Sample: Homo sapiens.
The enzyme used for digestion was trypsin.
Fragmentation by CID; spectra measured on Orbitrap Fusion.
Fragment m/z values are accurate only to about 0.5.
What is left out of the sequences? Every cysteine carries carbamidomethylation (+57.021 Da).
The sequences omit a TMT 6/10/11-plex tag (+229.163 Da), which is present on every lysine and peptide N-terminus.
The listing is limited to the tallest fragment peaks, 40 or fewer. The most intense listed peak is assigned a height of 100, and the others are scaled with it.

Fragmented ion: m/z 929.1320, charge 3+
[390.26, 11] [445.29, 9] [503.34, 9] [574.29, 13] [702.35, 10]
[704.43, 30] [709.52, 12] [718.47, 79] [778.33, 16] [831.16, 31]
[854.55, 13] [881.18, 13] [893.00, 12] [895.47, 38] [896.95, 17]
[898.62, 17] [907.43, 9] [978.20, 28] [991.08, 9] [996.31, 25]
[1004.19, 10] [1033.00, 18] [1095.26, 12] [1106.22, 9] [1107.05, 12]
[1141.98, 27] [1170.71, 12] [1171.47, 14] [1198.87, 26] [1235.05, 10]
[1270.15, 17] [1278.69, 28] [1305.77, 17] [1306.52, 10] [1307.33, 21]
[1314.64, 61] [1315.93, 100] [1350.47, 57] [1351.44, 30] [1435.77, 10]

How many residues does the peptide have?
Residues: 20.

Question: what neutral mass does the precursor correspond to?
Neutral mass = 3 × (m/z − 1.00728) = 2784.374 Da.

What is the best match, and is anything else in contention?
{"CLAQECSKPQEAFGFEQAAR": "99%"}

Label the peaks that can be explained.
718.47 is b8^2; 1350.47 is y12; 895.47 is b11^2; 831.16 is b10^2 or b5; 1351.44 is y12 13C; 978.20 is y15^2; 1141.98 is y18^2; 1198.87 is y19^2; 996.31 is y9; 1033.00 is b14^2; 778.33 is y7; 1171.47 is b16^2; 854.55 is y13^2; 574.29 is y5 or b3; 1235.05 is b17^2; 702.35 is b4; 1306.52 is b19^2; 1435.77 is b8; 907.43 is y8-H2O; 445.29 is y4; 1106.22 is y17^2 or b15^2; 503.34 is b2

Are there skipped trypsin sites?
Zero.